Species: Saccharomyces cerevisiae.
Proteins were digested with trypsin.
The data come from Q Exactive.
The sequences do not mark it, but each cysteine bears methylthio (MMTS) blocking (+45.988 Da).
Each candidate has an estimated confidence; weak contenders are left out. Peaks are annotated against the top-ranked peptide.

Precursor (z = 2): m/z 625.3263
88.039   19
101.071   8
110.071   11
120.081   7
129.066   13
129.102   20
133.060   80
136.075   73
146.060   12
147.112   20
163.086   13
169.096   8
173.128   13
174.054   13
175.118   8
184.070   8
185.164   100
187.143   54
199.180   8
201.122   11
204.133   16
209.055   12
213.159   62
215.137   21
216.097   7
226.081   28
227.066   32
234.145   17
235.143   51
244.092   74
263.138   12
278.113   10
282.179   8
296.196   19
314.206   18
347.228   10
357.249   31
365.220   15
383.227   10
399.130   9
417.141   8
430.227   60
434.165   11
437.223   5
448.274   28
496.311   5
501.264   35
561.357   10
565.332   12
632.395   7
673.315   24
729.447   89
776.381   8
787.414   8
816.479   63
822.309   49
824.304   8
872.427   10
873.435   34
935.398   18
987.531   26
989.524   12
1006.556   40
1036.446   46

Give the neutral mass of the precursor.
In daltons, 1248.638, from (m/z − 1.00728) × 2.

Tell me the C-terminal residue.
K (lysine).

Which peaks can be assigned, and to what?
a1 (88.039), imm(Q) (101.071), y1-H2O (129.102), y1 (147.112), a2 (216.097), b2-H2O (226.081), b2-NH3 (227.066), y2 (234.145), b2 (244.092), internal PAL (282.179), y3 (347.228), internal PALT (383.227), b3-NH3 (417.141), b3 (434.165), y4 (448.274), internal PALTL (496.311), y5 (561.357), y6 (632.395), y7 (729.447), y8 (816.479), y9-NH3 (989.524), y9 (1006.556)

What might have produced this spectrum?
{"DQW[+3.9949]SPALTLSK": "good, 90%"}